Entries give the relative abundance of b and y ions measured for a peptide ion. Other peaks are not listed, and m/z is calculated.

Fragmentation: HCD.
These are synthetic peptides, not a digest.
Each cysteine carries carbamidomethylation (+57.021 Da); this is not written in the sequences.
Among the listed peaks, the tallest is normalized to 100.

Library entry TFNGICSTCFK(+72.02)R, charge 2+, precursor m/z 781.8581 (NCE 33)
175.119;68 [y1],
249.123;66 [b2],
363.166;10 [b3],
375.235;19 [y2],
420.188;46 [b4],
522.303;26 [y3],
533.272;8 [b5],
1314.593;100 [y10]

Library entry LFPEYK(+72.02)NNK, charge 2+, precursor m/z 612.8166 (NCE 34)
147.113;31 [y1],
261.156;22 [y2],
261.160;22 [b2],
288.161;2 [y4^2],
375.199;16 [y3],
482.740;100 [y7^2],
482.742;100 [b7^2],
556.275;2 [y8^2],
575.315;18 [y4],
738.378;63 [y5],
867.421;44 [y6],
964.473;89 [y7],
964.477;89 [b7],
1111.542;2 [y8]

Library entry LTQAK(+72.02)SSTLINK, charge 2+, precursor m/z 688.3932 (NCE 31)
147.113;95 [y1],
215.139;50 [b2],
261.156;91 [y2],
338.205;5 [y6^2],
343.198;42 [b3],
374.240;33 [y3],
414.235;27 [b4],
481.779;15 [y8^2],
487.324;16 [y4],
581.327;37 [y10^2],
614.351;97 [b5],
615.340;24 [b11^2],
631.851;3 [y11^2],
675.404;50 [y6],
701.383;57 [b6],
762.436;100 [y7],
962.552;37 [y8],
1002.547;1 [b9],
1033.589;92 [y9],
1115.631;4 [b10],
1161.647;25 [y10]

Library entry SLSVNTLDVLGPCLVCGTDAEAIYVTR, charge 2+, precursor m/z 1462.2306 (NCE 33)
175.119;40 [y1],
201.123;26 [b2],
276.167;32 [y2],
288.155;26 [b3],
375.235;20 [y3],
501.267;17 [b5],
538.298;73 [y4],
602.314;15 [b6],
722.420;39 [y6],
922.499;100 [y8],
1138.574;16 [y10],
1195.595;44 [y11],
1355.626;62 [y12],
1454.694;32 [y13],
1824.862;50 [y16],
1881.883;60 [y17],
1994.967;39 [y18]

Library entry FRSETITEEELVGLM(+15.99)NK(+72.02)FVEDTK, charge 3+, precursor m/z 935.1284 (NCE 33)
147.113;51 [y1],
248.160;49 [y2],
492.230;46 [y4],
600.284;22 [y9^2],
734.383;39 [b6],
738.367;47 [y6],
835.431;24 [b7],
964.473;36 [b8],
1052.526;48 [y8],
1199.561;28 [y9],
1222.559;100 [b10],
1335.643;49 [b11],
1369.667;51 [y11],
1434.711;47 [b12],
1491.733;40 [b13]

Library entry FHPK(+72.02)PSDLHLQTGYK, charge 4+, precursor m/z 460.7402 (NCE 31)
147.113;59 [y1],
285.135;100 [b2],
291.655;10 [b4^2],
310.176;8 [y2],
340.182;1 [b5^2],
367.198;9 [y3],
382.187;8 [b3],
420.219;9 [y11^3],
423.727;10 [y7^2],
468.245;9 [y4],
480.269;21 [y8^2],
486.924;13 [y12^3],
565.283;5 [b14^3],
581.299;18 [y10^2],
582.303;12 [b4],
596.304;12 [y5],
622.825;1 [b10^2],
629.825;15 [y11^2],
709.388;20 [y6],
778.409;56 [y13^2],
846.447;9 [y7],
847.420;2 [b14^2],
959.531;3 [y8],
1074.558;3 [y9],
1161.590;5 [y10]

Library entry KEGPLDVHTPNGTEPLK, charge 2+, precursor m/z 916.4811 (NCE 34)
147.113;100 [y1],
258.145;49 [b2],
315.166;65 [b3],
357.250;26 [y3],
412.219;23 [b4],
640.330;96 [b6],
739.398;31 [b7]

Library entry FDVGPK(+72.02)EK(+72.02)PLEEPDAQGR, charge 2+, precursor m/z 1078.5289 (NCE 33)
175.119;7 [y1],
232.140;6 [y2],
263.103;5 [b2],
360.199;3 [y3],
431.236;29 [y4],
546.263;3 [y5],
643.316;30 [y6],
772.358;15 [y7],
869.436;4 [y14^2],
901.401;8 [y8],
1014.485;6 [y9],
1111.538;100 [y10],
1311.654;20 [y11],
1440.697;15 [y12]

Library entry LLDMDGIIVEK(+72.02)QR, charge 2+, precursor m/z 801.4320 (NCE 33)
175.119;12 [y1],
227.175;19 [b2],
303.178;7 [y2],
342.202;42 [b3],
473.243;1 [b4],
503.294;19 [y3],
588.270;3 [b5],
632.336;31 [y4],
645.291;10 [b6],
714.376;3 [b12^2],
731.405;52 [y5],
758.375;5 [b7],
844.489;100 [y6],
871.459;1 [b8],
957.573;14 [y7],
1014.594;60 [y8],
1129.621;49 [y9],
1260.662;23 [y10],
1375.689;48 [y11],
1488.773;3 [y12]

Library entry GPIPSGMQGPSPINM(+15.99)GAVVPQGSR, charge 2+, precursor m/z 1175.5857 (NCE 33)
155.081;10 [b2],
175.119;10 [y1],
268.166;3 [b3],
319.172;4 [y3],
447.231;4 [y4],
544.284;100 [y5],
643.352;17 [y6],
742.421;8 [y7],
768.371;5 [b8],
813.458;6 [y8],
870.479;12 [y9],
1042.007;10 [y21^2],
1131.557;8 [y11],
1341.694;10 [y13],
1525.779;7 [y15],
1582.801;14 [y16],
1710.859;5 [y17]

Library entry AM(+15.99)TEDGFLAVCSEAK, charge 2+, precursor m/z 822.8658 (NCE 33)
147.113;33 [y1],
218.150;42 [y2],
219.080;100 [b2],
320.127;50 [b3],
347.193;13 [y3],
434.225;43 [y4],
449.170;13 [b4],
598.784;6 [y11^2],
1081.535;32 [y10]

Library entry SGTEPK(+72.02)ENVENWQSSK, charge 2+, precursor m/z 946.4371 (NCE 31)
145.061;15 [b2],
147.113;37 [y1],
234.145;7 [y2],
246.108;28 [b3],
321.177;26 [y3],
375.151;6 [b4],
449.235;10 [y4],
629.283;1 [b11^2],
635.315;13 [y5],
710.839;12 [y11^2],
749.358;14 [y6],
759.365;100 [y12^2],
786.352;1 [b13^2],
801.362;2 [b7],
823.886;1 [y13^2],
874.410;3 [y14^2],
878.400;22 [y7],
902.921;2 [y15^2],
977.469;16 [y8],
1091.512;15 [y9],
1143.516;6 [b10],
1220.554;24 [y10],
1420.670;13 [y11],
1517.723;29 [y12]

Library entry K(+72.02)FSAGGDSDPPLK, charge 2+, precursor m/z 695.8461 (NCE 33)
147.113;6 [y1],
260.197;2 [y2],
348.192;14 [b2],
357.250;7 [y3],
435.224;18 [b3],
454.302;100 [y4],
506.261;1 [b4],
517.725;1 [b10^2],
563.282;1 [b5],
569.329;1 [y5],
656.361;3 [y6],
771.388;2 [y7],
828.410;3 [y8],
885.431;12 [y9],
937.390;2 [b9],
956.468;9 [y10],
1043.500;32 [y11],
1190.569;7 [y12]